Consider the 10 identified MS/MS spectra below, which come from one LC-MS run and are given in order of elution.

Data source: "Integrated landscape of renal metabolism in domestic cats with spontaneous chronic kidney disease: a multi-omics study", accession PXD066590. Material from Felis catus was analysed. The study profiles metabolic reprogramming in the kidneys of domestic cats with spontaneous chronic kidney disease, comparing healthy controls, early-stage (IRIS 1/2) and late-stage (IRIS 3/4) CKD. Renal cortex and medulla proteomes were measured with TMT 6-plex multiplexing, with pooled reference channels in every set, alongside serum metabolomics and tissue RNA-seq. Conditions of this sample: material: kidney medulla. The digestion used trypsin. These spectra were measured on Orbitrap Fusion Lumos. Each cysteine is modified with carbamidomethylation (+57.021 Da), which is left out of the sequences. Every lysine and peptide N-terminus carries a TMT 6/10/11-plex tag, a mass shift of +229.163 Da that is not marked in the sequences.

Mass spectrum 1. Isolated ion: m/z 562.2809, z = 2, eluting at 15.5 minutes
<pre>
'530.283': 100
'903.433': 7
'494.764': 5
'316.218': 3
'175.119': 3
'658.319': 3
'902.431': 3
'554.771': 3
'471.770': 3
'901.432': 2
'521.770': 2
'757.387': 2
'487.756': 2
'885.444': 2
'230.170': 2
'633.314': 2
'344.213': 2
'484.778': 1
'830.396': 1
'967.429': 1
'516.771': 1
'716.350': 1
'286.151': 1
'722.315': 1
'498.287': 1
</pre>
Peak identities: [(175.12, "y1"), (633.31, "y5"), (344.21, "b1"), (722.32, "b4"), (286.15, "y2-17"), (716.35, "y6-64"), (498.29, "b3-64"), (658.32, "b4-64"), (757.39, "b5-64"), (885.44, "b6-64"), (316.22, "a1"), (530.28, "p-64^2"), (230.17, "tag ion")]
Call: NM[+15.9949]ACVQR (strong)

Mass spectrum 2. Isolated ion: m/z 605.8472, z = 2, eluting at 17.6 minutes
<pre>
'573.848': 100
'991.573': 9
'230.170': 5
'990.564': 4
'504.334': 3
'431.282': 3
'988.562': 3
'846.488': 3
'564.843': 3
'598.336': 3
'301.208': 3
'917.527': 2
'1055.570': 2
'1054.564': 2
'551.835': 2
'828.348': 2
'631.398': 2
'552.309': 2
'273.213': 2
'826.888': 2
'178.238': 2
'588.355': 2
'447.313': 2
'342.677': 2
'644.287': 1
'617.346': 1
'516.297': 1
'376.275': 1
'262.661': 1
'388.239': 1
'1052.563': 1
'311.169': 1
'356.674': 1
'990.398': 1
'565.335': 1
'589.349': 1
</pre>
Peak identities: [(376.28, "y1"), (447.31, "y2"), (301.21, "b1"), (388.24, "b2"), (516.30, "b3"), (617.35, "b4"), (631.40, "y4-64"), (846.49, "y6-64"), (273.21, "a1"), (589.35, "a4"), (573.85, "p-64^2"), (230.17, "tag ion")]
Call: ASQTM[+15.9949]AK (strong)

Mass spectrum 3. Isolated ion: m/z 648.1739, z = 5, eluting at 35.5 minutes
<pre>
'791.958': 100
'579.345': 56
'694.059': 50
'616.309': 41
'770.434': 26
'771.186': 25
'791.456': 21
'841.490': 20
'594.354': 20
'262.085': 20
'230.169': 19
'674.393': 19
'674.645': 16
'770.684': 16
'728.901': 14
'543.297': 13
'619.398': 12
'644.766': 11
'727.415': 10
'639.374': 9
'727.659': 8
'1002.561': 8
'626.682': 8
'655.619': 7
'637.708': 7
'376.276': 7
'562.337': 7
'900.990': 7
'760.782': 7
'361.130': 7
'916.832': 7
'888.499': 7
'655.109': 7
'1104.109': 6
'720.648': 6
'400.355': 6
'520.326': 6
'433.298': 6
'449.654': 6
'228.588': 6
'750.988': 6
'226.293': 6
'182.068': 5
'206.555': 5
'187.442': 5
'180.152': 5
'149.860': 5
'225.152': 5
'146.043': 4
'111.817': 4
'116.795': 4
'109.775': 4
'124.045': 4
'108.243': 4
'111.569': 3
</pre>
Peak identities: [(376.28, "y1"), (433.30, "y2"), (520.33, "y3"), (619.40, "y4"), (791.46, "y6"), (888.50, "y7"), (579.35, "y9^2"), (728.90, "y12^2"), (637.71, "y14^3"), (543.30, "b3"), (594.35, "b11^3"), (694.06, "b14^3"), (644.77, "p-17^5"), (230.17, "tag ion")]
Call: TPDGNKSPAPKPSDLRPGDVSGK (strong)

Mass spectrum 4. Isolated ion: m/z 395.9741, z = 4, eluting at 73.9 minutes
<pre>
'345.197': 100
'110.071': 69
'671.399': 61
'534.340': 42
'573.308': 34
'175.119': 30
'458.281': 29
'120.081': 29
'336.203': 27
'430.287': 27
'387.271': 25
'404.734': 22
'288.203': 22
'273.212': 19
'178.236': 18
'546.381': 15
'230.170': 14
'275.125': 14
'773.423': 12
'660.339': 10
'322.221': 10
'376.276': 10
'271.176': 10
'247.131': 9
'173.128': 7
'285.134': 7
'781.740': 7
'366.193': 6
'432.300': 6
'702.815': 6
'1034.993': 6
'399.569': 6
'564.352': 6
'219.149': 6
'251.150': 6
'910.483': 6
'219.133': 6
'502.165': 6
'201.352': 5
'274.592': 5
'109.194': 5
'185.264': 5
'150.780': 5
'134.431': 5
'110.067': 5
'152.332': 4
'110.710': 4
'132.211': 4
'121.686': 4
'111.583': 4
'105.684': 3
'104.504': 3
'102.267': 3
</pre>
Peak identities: [(175.12, "y1"), (288.20, "y2"), (387.27, "y3"), (534.34, "y4"), (671.40, "y5"), (336.20, "y5^2"), (404.73, "y6^2"), (345.20, "b1"), (458.28, "b2"), (573.31, "b3"), (660.34, "b4"), (773.42, "b5"), (910.48, "b6"), (271.18, "y2-17"), (430.29, "a2"), (247.13, "internal HH-28"), (251.15, "internal LH"), (275.13, "internal HH"), (285.13, "internal HF"), (110.07, "imm. H"), (120.08, "imm. F"), (230.17, "tag ion")]
Call: DLDSLHHFVLR (very strong)

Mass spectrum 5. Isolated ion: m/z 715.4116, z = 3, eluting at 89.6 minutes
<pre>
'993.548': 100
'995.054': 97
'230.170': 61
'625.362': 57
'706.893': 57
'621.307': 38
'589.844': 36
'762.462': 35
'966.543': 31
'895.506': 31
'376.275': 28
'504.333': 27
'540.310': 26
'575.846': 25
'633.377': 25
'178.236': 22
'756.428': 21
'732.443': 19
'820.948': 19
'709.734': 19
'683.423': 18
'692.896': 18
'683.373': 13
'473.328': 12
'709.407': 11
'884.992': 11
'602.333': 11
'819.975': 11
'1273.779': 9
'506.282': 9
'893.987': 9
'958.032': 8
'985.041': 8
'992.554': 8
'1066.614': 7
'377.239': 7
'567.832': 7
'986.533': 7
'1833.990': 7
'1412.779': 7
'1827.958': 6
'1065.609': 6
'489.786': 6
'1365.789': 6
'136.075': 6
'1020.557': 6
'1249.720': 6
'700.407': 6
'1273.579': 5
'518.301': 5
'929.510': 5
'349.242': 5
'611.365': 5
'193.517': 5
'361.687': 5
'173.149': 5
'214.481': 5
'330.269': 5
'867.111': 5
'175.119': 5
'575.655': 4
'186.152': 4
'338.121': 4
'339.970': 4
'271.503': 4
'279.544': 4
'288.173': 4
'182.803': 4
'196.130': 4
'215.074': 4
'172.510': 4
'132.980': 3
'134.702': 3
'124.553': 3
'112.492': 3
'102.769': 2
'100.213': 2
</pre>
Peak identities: [(376.28, "y1"), (504.33, "y2"), (633.38, "y3"), (732.44, "y4"), (895.51, "y5"), (966.54, "y6"), (1065.61, "y7"), (762.46, "y9^2"), (819.98, "y10^2"), (377.24, "b1"), (506.28, "b2"), (621.31, "b3"), (489.79, "b4^2"), (540.31, "b5^2"), (589.84, "b6^2"), (1249.72, "b7"), (625.36, "b7^2"), (1412.78, "b8"), (706.89, "b8^2"), (756.43, "b9^2"), (820.95, "b10^2"), (349.24, "a1"), (709.41, "p-18^3"), (709.73, "p-17^3"), (602.33, "internal EDK"), (136.08, "imm. Y"), (230.17, "tag ion"), (1066.61, "y7+i")]
Call: FEDKTVAYVEQK (very strong)

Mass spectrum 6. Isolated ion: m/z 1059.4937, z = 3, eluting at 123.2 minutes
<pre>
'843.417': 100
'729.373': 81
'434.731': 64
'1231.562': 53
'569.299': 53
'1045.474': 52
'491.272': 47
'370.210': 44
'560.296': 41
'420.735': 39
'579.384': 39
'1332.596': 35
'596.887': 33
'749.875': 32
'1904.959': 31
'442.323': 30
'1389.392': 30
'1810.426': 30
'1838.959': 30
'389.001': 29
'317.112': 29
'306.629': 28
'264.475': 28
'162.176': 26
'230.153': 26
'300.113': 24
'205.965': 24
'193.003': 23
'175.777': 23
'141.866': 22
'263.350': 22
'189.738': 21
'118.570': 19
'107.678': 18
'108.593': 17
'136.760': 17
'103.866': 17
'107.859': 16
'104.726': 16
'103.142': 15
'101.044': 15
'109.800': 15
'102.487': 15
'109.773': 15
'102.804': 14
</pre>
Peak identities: [(729.37, "y6"), (843.42, "y7"), (1045.47, "y9"), (1231.56, "y10"), (1332.60, "y11"), (442.32, "b2"), (579.38, "b3"), (370.21, "b4^2"), (434.73, "b5^2"), (491.27, "b6^2"), (749.88, "b11^2"), (569.30, "b8-18^2"), (317.11, "internal SDN")]
Call: VIHCELSSIDDNTMTWSDNPPLCSR (strong)

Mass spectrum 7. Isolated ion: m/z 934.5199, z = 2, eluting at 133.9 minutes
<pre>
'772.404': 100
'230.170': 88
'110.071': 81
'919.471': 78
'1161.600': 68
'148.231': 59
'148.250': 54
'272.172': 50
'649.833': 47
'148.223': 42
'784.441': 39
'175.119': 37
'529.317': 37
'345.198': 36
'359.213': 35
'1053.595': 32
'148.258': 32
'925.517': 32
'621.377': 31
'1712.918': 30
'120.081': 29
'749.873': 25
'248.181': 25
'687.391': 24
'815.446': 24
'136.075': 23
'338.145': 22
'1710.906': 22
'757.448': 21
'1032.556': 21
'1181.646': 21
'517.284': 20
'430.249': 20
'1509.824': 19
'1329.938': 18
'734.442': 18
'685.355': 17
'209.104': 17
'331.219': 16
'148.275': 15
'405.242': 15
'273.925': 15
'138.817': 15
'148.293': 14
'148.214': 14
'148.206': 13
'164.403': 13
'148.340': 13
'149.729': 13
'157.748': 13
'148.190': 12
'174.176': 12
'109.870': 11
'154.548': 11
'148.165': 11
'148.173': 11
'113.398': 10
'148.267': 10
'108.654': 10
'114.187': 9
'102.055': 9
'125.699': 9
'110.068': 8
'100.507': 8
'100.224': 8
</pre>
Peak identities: [(175.12, "y1"), (1053.60, "y9"), (1181.65, "y10"), (1509.82, "y14"), (359.21, "b1"), (430.25, "b2"), (517.28, "b3"), (687.39, "b5"), (815.45, "b6"), (331.22, "a1"), (925.52, "p-18^2"), (102.06, "imm. E"), (136.08, "imm. Y"), (230.17, "tag ion")]
Call: EASGLQSLTSTLYLR (strong)

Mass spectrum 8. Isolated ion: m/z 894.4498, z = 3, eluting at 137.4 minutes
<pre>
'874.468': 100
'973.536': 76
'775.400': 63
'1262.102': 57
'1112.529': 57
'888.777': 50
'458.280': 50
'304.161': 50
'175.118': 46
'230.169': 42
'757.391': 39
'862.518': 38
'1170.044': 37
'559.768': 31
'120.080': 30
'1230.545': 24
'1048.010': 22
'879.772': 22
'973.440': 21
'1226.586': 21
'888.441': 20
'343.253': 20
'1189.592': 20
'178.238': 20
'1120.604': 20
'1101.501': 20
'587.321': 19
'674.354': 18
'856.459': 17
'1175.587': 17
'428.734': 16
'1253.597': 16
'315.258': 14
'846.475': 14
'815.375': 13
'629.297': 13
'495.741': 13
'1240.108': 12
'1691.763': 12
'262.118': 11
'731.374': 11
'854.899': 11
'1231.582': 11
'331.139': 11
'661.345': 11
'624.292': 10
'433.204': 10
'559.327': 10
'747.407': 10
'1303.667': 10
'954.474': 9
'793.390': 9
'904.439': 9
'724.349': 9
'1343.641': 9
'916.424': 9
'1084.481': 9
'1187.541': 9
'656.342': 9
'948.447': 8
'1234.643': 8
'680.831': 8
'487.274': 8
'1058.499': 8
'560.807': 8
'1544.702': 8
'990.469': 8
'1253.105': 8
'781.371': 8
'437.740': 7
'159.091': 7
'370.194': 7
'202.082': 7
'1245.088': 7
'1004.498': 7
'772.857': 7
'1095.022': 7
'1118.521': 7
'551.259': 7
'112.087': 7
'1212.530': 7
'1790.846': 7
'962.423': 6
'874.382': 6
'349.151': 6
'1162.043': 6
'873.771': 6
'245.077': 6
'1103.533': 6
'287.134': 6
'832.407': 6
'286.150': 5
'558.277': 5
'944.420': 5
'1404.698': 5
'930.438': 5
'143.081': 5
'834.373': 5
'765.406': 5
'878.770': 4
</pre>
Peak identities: [(175.12, "y1"), (304.16, "y2"), (433.20, "y3"), (832.41, "y6"), (990.47, "y8"), (495.74, "y8^2"), (1118.52, "y9"), (559.77, "y9^2"), (624.29, "y10^2"), (680.83, "y11^2"), (724.35, "y12^2"), (781.37, "y13^2"), (854.90, "y14^2"), (904.44, "y15^2"), (1004.50, "y17^2"), (1048.01, "y18^2"), (1112.53, "y19^2"), (1170.04, "y20^2"), (343.25, "b1"), (458.28, "b2"), (587.32, "b3"), (674.35, "b4"), (775.40, "b5"), (874.47, "b6"), (973.54, "b7"), (1120.60, "b8"), (1234.64, "b9"), (1189.59, "b19^2"), (286.15, "y2-18"), (287.13, "y2-17"), (629.30, "y5-17"), (815.38, "y6-17"), (916.42, "y7-17"), (973.44, "y8-17"), (1101.50, "y9-17"), (551.26, "y9-17^2"), (1230.55, "y10-17"), (1343.64, "y11-17"), (1544.70, "y13-17"), (772.86, "y13-17^2"), (1691.76, "y14-17"), (1790.85, "y15-17"), (1103.53, "y19-18^2"), (656.34, "b4-18"), (757.39, "b5-18"), (856.46, "b6-18"), (1303.67, "b10-18"), (315.26, "a1"), (559.33, "a3"), (747.41, "a5"), (846.48, "a6"), (888.44, "p-18^3"), (888.78, "p-17^3"), (202.08, "internal NS"), (245.08, "internal DE"), (262.12, "internal FN"), (331.14, "internal FNS-18"), (349.15, "internal FNS"), (112.09, "imm. R-17"), (120.08, "imm. F"), (159.09, "imm. W"), (230.17, "tag ion")]
Call: LDESTVVFNSLEQGTWGREER (very strong)

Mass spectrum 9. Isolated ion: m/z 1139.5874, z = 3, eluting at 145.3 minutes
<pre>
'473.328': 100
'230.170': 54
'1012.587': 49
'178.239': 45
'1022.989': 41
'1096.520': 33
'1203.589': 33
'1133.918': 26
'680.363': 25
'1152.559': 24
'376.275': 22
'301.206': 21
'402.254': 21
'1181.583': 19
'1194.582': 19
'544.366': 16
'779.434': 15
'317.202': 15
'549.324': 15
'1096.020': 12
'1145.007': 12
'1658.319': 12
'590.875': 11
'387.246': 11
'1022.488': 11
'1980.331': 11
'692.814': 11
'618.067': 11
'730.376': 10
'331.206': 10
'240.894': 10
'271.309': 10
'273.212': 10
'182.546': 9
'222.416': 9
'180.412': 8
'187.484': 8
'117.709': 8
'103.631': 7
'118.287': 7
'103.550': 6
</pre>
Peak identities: [(376.28, "y1"), (473.33, "y2"), (544.37, "y3"), (1012.59, "y7"), (301.21, "b1"), (402.25, "b2"), (549.32, "b3"), (680.36, "b4"), (779.43, "b5"), (1022.49, "b16^2"), (1096.02, "b17^2"), (1152.56, "b18^2"), (1194.58, "b19-17^2"), (273.21, "a1"), (1133.92, "p-17^3"), (230.17, "tag ion")]
Call: ATFMVGSYGPRPEEYEFLTPIEEAPK (strong)

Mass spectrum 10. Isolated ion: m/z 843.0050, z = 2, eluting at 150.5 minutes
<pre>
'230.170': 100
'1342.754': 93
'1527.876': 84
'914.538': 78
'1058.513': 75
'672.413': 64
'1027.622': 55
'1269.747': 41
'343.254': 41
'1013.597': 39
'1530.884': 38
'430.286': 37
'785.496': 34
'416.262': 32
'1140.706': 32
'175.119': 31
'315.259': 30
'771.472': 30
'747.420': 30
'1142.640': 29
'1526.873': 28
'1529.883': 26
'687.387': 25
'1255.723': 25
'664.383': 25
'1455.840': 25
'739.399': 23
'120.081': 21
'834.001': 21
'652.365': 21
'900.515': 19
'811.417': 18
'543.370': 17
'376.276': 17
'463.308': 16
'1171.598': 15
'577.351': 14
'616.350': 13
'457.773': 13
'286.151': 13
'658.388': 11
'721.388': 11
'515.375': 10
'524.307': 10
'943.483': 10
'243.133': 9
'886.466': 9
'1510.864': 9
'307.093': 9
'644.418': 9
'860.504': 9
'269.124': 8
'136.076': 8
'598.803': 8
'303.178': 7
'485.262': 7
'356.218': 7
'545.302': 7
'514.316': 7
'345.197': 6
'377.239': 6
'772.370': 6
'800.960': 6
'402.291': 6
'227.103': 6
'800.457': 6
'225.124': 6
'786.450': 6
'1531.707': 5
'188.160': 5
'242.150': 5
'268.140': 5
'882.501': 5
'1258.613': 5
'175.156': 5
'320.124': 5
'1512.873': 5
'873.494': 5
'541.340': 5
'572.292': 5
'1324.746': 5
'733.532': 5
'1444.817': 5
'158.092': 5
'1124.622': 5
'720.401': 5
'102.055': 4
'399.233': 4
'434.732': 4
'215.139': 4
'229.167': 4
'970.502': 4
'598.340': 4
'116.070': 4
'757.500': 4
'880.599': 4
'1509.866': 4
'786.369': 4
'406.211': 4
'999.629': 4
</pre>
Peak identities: [(175.12, "y1"), (303.18, "y2"), (416.26, "y3"), (545.30, "y4"), (658.39, "y5"), (771.47, "y6"), (900.52, "y7"), (1013.60, "y8"), (1142.64, "y9"), (1255.72, "y10"), (1342.75, "y11"), (343.25, "b1"), (430.29, "b2"), (543.37, "b3"), (672.41, "b4"), (785.50, "b5"), (914.54, "b6"), (1027.62, "b7"), (1140.71, "b8"), (1269.75, "b9"), (158.09, "y1-17"), (286.15, "y2-17"), (399.23, "y3-17"), (882.50, "y7-18"), (1124.62, "y9-18"), (1324.75, "y11-18"), (315.26, "a1"), (402.29, "a2"), (515.38, "a3"), (644.42, "a4"), (757.50, "a5"), (999.63, "a7"), (834.00, "p-18^2"), (215.14, "internal LE-28"), (225.12, "internal LE-18"), (242.15, "internal LQ"), (243.13, "internal LE"), (356.22, "internal LEI"), (485.26, "internal LEIE"), (102.06, "imm. E"), (230.17, "tag ion")]
Call: LSLEIELLELQR (very strong)
Another precursor seems to contribute: FFQSFGDLSSADAIM[+15.9949]SNSK, 3+, precursor 842.76. Ions: y1 376.28, y2 463.31, b2 524.31, y3 577.35, b3 652.37, y4 664.38, b4 739.40, y5 811.42, b5 886.47, b6 943.48, b7 1058.51, b8 1171.60